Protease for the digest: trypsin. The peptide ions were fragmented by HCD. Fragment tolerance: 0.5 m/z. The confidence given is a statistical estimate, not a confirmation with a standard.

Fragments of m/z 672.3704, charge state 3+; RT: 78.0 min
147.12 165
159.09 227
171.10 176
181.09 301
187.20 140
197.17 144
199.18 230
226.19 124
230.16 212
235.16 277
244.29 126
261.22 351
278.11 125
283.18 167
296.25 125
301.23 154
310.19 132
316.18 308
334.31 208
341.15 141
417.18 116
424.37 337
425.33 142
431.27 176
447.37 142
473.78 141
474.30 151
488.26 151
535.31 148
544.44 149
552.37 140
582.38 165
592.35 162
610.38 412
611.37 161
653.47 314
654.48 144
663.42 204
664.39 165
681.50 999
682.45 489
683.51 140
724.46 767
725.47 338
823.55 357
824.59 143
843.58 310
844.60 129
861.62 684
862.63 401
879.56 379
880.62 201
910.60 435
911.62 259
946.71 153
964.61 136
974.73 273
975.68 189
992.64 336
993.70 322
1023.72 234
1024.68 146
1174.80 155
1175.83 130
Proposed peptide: HPVLYAPTILSVATQYNK
Confidence: high
Other possibilities: none in contention
PTMs: none | Formula: C94H147N23O26 | Calculated mass: 2014.0888 Da | Error: +0.3 ppm | Matched intensity: 56% | Cleavages seen: 15 of 17 | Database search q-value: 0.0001
Peaks accounted for:
147.12 165 y1
159.09 227 ?
171.10 176 ?
181.09 301 ?
187.20 140 ?
197.17 144 ?
199.18 230 ?
226.19 124 ?
230.16 212 ?
235.16 277 b2
244.29 126 ?
261.22 351 y2
278.11 125 ?
283.18 167 ?
296.25 125 ?
301.23 154 ?
310.19 132 ?
316.18 308 ?
334.31 208 b3
341.15 141 ?
417.18 116 ?
424.37 337 y3
425.33 142 ?
431.27 176 ?
447.37 142 b4
473.78 141 ?
474.30 151 ?
488.26 151 ?
535.31 148 y4-NH3
544.44 149 b10-H2O++
552.37 140 y4
582.38 165 ?
592.35 162 b5-H2O
610.38 412 b5
611.37 161 b5 13C
653.47 314 y5
654.48 144 y5 13C
663.42 204 b6-H2O
664.39 165 ?
681.50 999 b6
682.45 489 b6 13C
683.51 140 ?
724.46 767 y6
725.47 338 y6 13C
823.55 357 y7
824.59 143 y7 13C
843.58 310 ?
844.60 129 ?
861.62 684 ?
862.63 401 ?
879.56 379 b8
880.62 201 b8 13C
910.60 435 y8
911.62 259 y8 13C
946.71 153 ?
964.61 136 ?
974.73 273 ?
975.68 189 ?
992.64 336 b9
993.70 322 ?
1023.72 234 y9
1024.68 146 y9 13C
1174.80 155 b11-H2O
1175.83 130 b11-H2O 13C